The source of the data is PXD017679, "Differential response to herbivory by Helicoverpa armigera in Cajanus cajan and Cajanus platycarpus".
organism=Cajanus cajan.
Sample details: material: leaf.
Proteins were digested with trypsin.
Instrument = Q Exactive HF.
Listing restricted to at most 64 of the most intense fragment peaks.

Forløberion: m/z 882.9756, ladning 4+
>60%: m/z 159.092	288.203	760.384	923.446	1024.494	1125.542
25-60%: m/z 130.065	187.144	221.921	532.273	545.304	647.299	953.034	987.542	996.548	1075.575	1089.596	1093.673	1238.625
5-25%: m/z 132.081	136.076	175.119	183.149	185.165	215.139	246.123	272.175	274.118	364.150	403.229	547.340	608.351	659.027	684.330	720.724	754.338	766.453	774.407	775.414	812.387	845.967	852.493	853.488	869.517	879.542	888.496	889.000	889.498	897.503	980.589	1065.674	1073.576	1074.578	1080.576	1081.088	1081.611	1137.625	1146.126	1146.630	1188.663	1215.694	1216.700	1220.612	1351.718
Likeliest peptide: TISSRPPLKIPISNSNAQSWLLTTYLDEDLR (prob. 0.99)
Mods: none
Molecular formula: C157H254N42O50
Calculated monoisotopic mass: 3527.8624 Da
Error: +3.1 ppm
Backbone bonds with an ion: 20 of 30
Source protein: Plastid lipid-associated protein/fibrillin conserved domain-containing protein (KK1_017258, A0A151T6N6)
Protein positions: 258-288
Residues the ladder does not order: T1-I2, S3-R5, P6-L8, P11-N16
Annotated peaks: y1+ (175.119), y2+ (288.203), y3+ (403.229), y4+ (532.273), y5+ (647.299), y6+ (760.384), y7+ (923.446), y8+ (1024.494), y9+ (1125.542), y10+ (1238.625), y11+ (1351.718), b2+ (215.139), b5+ (545.304), b8+ (852.493), b9+ (980.589), b10+ (1093.673), b10++ (547.340), b16++ (853.488), b17++ (889.000), b18++ (953.034), b19++ (996.548), b20++ (1089.596), b21++ (1146.126), y10-H2O+ (1220.612), b19-H2O++ (987.542), b20-H2O++ (1080.576), b21-NH3++ (1137.625), a2+ (187.144), a10+ (1065.674), internal-SW-CO (246.123), internal-SW (274.118), Imm-Y (136.076), Imm-W (159.092), b17++ isotope (889.498), b21++ isotope (1146.630)